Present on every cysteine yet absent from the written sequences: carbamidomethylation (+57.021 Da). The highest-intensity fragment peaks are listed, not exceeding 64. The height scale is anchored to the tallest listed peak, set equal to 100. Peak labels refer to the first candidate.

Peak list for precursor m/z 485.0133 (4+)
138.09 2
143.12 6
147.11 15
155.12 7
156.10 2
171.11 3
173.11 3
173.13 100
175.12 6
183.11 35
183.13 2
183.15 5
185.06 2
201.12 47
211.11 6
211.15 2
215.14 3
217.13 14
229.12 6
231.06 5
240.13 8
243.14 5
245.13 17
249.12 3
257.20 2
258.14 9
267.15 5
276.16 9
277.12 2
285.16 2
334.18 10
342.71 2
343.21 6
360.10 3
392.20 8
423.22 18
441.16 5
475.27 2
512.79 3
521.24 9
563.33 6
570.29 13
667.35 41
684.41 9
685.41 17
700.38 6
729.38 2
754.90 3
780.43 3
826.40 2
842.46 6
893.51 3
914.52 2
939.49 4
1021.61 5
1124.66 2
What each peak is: y1+ +K at 147.11 | y2+ +E at 276.16 | y3+ +F at 423.22 | y4+ +F at 570.29 | y5+ +P at 667.35 | y5++ at 334.18 | y6+ +L at 780.43 | y7+ +L at 893.51 | y8+ +K at 1021.61 | y12++ at 754.90 | b2+ +TV at 201.12 | y2-H2O+ at 258.14 | b2-H2O+ at 183.11 | a2+ at 173.13 | internal-LP-CO at 183.15 | internal-VE-H2O at 211.11 | internal-LP at 211.15 | internal-PF-CO at 217.13 | internal-VE at 229.12 | internal-DD at 231.06 | internal-PF at 245.13 | internal-FE-CO at 249.12 | internal-KK at 257.20 | internal-FE at 277.12 | internal-DDE at 360.10 | internal-PFF at 392.20 | internal-PFFE at 521.24
Ranking:
1. TVEVDDEKKLLPFFEK (99%)
Chemical formula: C90H141N19O28
Error: +2.4 ppm
Explained intensity: 75%
Backbone bonds with an ion: 10 of 15
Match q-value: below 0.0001
Species: Toxoplasma gondii
Neutral mass: 1936.024 Da

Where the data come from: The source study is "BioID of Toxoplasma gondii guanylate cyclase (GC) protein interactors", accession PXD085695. Biological source: Toxoplasma gondii RH. Tachyzoites grown in HFF with 160 µM biotin for 18 h, lysed in RIPA; streptavidin magnetic bead capture, stringent washes, on-bead trypsin digestion; nanoLC-MS/MS on CSH C18 (2 h gradient), Q Exactive HF. Sample conditions: strain: RH; material: tachyzoites (purified from human foreskin fibroblasts); treatment: biotin 160 µM; time: 18 h; medium: D10 medium on human foreskin fibroblasts; extract: streptavidin pull-down of biotinylated proteins, on-bead trypsin digest. Cleaved with trypsin.